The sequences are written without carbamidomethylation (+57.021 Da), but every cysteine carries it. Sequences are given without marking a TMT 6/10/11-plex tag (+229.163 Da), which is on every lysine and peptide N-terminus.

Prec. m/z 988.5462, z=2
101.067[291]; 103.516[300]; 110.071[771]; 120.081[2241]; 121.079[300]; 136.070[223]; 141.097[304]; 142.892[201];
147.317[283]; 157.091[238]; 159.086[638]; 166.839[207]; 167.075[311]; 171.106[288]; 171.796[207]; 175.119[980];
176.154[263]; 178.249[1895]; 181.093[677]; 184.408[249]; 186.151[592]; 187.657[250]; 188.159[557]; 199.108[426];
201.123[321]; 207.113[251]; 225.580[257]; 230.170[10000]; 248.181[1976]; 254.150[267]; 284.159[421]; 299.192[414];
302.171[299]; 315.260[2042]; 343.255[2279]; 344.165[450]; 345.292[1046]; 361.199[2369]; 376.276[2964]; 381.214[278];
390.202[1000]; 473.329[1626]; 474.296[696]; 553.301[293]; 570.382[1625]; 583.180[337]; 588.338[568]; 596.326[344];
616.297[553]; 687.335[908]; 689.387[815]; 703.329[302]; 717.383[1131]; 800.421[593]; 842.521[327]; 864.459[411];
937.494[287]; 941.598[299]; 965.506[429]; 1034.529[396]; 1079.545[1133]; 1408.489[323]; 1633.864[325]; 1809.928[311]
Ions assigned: 376.276 (y1+), 473.329 (y2+), 570.382 (y3+), 343.255 (b1+), 474.296 (b2+), 588.338 (b3+), 717.383 (b4+), 965.506 (b6+), 1079.545 (b7+), 315.260 (a1+), 689.387 (a4+), 120.081 (immonium F), 230.170 (tag ion)
Likeliest peptide: LMNEFTNMPVPPK - 0.90
PTMs: only the fixed ones
Chemical formula: C84[13C]8H148N18[15N]2O23S2
Precursor error: +5.1 ppm
Matched intensity: 52%
Protein match: Ubiquitin carboxyl-terminal hydrolase 10 (USP10, Q14694)

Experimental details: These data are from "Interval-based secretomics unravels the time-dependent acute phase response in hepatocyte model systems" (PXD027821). The origin of the sample is Homo sapiens. The sample: material: secretome (cell culture supernatant). Proteins were cut into peptides with trypsin. Source instrument: Q Exactive.